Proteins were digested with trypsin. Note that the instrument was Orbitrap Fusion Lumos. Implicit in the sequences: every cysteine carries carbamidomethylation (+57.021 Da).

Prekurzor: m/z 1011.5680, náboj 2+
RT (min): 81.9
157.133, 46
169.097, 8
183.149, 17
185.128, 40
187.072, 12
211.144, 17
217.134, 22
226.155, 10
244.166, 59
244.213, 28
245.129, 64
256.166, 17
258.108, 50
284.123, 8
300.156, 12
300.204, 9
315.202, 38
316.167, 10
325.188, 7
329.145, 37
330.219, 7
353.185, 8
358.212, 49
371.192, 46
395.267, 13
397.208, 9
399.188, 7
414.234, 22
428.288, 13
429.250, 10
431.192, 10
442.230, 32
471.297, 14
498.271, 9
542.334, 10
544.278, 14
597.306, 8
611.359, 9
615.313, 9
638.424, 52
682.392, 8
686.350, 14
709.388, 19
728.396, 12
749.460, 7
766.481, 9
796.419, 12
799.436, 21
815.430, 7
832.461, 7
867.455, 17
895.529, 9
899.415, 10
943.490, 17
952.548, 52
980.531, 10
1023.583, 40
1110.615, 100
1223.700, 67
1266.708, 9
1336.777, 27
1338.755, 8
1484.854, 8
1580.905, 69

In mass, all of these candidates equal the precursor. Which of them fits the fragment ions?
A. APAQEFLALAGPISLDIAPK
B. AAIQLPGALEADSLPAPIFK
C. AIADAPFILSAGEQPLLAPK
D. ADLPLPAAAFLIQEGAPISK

Answer: C

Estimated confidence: almost certain, 99%
Peaks accounted for: 157.133 (a2), 169.097 (internal AP), 183.149 (internal PL-CO), 185.128 (b2), 187.072 (internal AD), 211.144 (internal PL), 217.134 (internal PF-CO), 226.155 (y2-H2O), 244.166 (y2), 245.129 (internal PF), 256.166 (b3), 258.108 (internal EQ), 284.123 (internal DAP), 300.156 (internal IAD), 315.202 (y3), 316.167 (internal APF), 353.185 (b4-H2O), 358.212 (internal PFI), 371.192 (b4), 395.267 (internal PLLA), 414.234 (a5), 428.288 (y4), 429.250 (internal APFI), 431.192 (internal DAPF), 442.230 (b5), 471.297 (internal PFIL), 638.424 (y6), 686.350 (b7), 749.460 (y7-NH3), 766.481 (y7), 799.436 (b8), 895.529 (y8), 952.548 (y9), 1023.583 (y10), 1110.615 (y11), 1223.700 (y12), 1336.777 (y13), 1580.905 (y15)